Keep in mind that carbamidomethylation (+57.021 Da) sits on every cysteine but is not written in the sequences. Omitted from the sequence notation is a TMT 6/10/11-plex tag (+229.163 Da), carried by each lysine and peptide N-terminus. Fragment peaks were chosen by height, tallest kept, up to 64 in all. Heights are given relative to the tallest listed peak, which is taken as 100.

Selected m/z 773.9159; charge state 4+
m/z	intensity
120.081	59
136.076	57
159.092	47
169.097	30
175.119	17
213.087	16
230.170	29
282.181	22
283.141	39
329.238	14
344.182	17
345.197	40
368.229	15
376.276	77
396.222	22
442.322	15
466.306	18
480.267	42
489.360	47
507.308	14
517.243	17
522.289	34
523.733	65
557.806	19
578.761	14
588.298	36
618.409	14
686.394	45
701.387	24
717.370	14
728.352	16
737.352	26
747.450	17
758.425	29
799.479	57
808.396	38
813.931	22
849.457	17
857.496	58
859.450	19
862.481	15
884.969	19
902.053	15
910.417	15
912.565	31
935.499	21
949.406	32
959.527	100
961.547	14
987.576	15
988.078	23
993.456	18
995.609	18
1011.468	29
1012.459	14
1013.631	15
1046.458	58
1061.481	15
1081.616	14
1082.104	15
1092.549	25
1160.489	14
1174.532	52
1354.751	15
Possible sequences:
- YELCDTYPALLAVPANIPDEELK, 0.90
Molecular formula: C135[13C]8H224N28[15N]2O43S | Calculated monoisotopic mass: 3091.6193 Da | Precursor error: +4.9 ppm | Matched intensity: 35% | Backbone bonds with an ion: 10 of 22 | Measured neutral mass: 3091.634 Da
Explained peaks:
y1	376.276
y2	489.360
y3	618.409
y4	747.450
y5	862.481
y6	959.527
y6^2	480.267
y10	1354.751
b5	910.417
b6	1011.468
b7	1174.532
b6-H2O	993.456
int PAL	282.181
int PAN	283.141
int PANI	396.222
int PALLA	466.306
imm. Y	136.076
intact tag	230.170

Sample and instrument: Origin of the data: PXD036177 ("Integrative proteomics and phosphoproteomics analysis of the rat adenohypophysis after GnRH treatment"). The sample under study is from Rattus norvegicus. Recorded for this sample: material: adenohypophysis; multiplexed conditions: negative control and GnRH (gonadorelin) treated. Enzyme used for proteolysis: trypsin. Precursors were fragmented using HCD; instrument: Q Exactive HF.